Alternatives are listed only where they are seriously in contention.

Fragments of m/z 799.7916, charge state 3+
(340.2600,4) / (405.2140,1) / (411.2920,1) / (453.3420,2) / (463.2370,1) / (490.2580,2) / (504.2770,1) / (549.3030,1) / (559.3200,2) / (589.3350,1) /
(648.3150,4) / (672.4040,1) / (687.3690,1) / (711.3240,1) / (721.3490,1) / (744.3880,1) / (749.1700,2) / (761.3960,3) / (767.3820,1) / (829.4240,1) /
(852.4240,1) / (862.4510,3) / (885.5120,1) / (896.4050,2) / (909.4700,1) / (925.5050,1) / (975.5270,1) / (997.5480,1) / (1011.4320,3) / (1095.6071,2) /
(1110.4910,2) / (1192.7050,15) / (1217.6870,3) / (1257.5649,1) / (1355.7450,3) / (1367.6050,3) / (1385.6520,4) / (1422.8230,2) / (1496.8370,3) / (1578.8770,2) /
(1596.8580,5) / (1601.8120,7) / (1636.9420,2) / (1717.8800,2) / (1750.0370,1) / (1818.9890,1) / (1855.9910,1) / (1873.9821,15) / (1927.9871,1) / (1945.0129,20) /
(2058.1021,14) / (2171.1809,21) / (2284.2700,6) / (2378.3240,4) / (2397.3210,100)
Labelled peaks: 2171.18 y20+; 1945.01 y18+; 1873.98 y17+; 2058.10 y19+; 2284.27 y21+; 340.26 b3+; 648.32 y6+; 862.45 y8+; 761.40 y7+; 1422.82 b13+; 1636.94 b15+; 1717.88 y15+; 453.34 b4+; 1927.99 y18-NH3+; 1855.99 y17-H2O+; 975.53 y9+; 463.24 y4+; 1750.04 b16+
Best match: LLLLAGVDRLDKDLTIGQMQGK
Estimated confidence: 99%
PTMs: none
Mass error: +2.9 ppm
Share of listed intensity explained: 36%
From protein: Protein phosphatase methylesterase 1 (Ppme1, Q8BVQ5)
Protein positions: 317-338
Organism: Mus musculus
Residues the ladder does not order: G6-V7, D8-D13, G17-Q18, M19-K22
Looks chimeric with: QIYPPINVLPSLSR [z=2] - 405.21 b3+; 559.32 y5+; 672.40 y6+; 885.51 y8+; 1192.71 y11+

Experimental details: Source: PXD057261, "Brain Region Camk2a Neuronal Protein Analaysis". The sample analysed here came from Mus musculus. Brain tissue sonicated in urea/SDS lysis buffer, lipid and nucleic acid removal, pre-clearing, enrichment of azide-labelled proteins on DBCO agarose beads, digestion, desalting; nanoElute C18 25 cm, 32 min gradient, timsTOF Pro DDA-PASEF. Sample conditions: extract: BONCAT-labelled protein enrichment (DBCO beads). Proteolytic enzyme: trypsin. Data acquired on timsTOF Pro.